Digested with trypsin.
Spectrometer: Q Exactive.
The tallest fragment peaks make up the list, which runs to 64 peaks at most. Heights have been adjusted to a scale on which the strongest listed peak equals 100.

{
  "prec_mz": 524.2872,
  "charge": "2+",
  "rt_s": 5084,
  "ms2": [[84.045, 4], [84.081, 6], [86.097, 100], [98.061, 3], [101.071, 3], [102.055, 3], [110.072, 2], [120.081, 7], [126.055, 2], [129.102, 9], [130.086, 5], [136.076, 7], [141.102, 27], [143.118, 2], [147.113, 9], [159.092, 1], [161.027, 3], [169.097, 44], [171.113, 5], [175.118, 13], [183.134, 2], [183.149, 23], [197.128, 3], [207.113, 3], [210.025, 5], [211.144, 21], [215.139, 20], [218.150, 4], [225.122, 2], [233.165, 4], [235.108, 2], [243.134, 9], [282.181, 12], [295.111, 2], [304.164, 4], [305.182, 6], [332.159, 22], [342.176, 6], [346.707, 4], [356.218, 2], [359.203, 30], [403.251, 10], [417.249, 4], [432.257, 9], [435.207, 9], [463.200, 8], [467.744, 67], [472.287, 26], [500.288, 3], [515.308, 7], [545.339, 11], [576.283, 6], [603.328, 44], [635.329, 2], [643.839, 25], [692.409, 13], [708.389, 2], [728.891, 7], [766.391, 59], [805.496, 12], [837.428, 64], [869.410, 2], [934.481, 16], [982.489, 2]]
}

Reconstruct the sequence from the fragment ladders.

Neutral mass 1046.560 Da (precursor m/z 524.2872, 2+).

Take water plus a proton (19.018) as the start and read the y series from the C-terminus:
y1 175.118: +156.100 = R
y3 359.203: +184.085 = a gap that could be P + S
y4 472.287: +113.084 = L/I
y5 603.328: +131.041 = M
y6 766.391: +163.063 = Y
y7 837.428: +71.037 = A
y8 934.481: +97.053 = P
From the end of the y ladder to the whole peptide (MH+): 113.09 = L/I

b ions read from the N-terminal end; the starting point is a proton (1.007):
b2 211.144: +210.137 = a gap that could be L/I + P
b3 282.181: +71.037 = A
b5 576.283: +294.102 = a gap that could be F + M(+15.99), or M + Y

Together the steps give LPAYML<184.085>R, with each open stretch written as its mass. Read L as L or I.

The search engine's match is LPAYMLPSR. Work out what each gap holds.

- PS: calculated 184.085, observed 184.085
Peptide mass: 1046.558 Da (calculated).

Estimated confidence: 99%
Fragment assignments: 175.118: y1 | 359.203: y3 | 472.287: y4 | 603.328: y5 | 766.391: y6 | 837.428: y7 | 934.481: y8 | 467.744: y8²⁺ | 211.144: b2 | 282.181: b3 | 576.283: b5 | 342.176: y3-NH3 | 183.149: a2 | 141.102: int. PA-CO | 169.097: int. PA | 207.113: int. AY-CO | 235.108: int. AY | 295.111: int. YM | 332.159: int. PAY | 463.200: int. PAYM | 86.097: L/I immonium | 136.076: Y immonium